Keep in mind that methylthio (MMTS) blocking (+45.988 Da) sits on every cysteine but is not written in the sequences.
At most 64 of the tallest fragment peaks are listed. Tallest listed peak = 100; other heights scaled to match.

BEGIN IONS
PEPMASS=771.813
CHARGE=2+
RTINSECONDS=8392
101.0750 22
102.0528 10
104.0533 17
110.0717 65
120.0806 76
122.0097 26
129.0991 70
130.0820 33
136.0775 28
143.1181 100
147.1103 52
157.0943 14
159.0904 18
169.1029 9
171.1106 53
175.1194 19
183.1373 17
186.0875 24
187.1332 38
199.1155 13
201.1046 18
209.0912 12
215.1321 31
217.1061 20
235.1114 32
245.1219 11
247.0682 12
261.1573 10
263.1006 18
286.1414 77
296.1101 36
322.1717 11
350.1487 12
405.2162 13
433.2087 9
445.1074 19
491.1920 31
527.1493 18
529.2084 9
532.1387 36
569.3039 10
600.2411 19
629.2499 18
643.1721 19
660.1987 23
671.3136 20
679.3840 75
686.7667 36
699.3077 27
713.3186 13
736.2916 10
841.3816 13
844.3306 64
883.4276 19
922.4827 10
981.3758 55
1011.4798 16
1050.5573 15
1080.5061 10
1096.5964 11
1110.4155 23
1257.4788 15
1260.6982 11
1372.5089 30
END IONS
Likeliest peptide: AVDFEHALQSCCK [almost certain]
Chemical formula: C63H99N17O20S4
Calculated mass: 1541.6135 Da
Matched intensity: 57%
Source protein: Albumin (ALB, P19121)
Position in protein: 186-198
Observed mass: 1541.611 Da
Specificity: one end was not made by the enzyme
Residues whose order the peaks leave open: A7-L8
Peak labels:
143.1181 → a2
286.1414 → b3
120.0806 → imm(F)
110.0717 → imm(H)
844.3306 → y7
981.3758 → y8
171.1106 → b2
147.1103 → y1
686.7667 → y11^2+
532.1387 → y4
296.1101 → y2
491.1920 → y8^2+
1372.5089 → y11
699.3077 → b6
1110.4155 → y9
660.1987 → y5
671.3136 → a6
445.1074 → y3
883.4276 → b8
643.1721 → y5-NH3
629.2499 → y10^2+
263.1006 → internal-DF
1011.4798 → b9
1257.4788 → y10
405.2162 → a4
1080.5061 → b10-H2O
736.2916 → y12^2+
433.2087 → b4

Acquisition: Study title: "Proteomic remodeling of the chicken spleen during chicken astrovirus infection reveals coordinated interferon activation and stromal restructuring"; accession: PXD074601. Source species: Gallus gallus. Experimental condition: strain: specific-pathogen-free White Leghorn; material: spleen; time: 4 days post-infection. The digestion used trypsin. Note that the instrument was Q Exactive.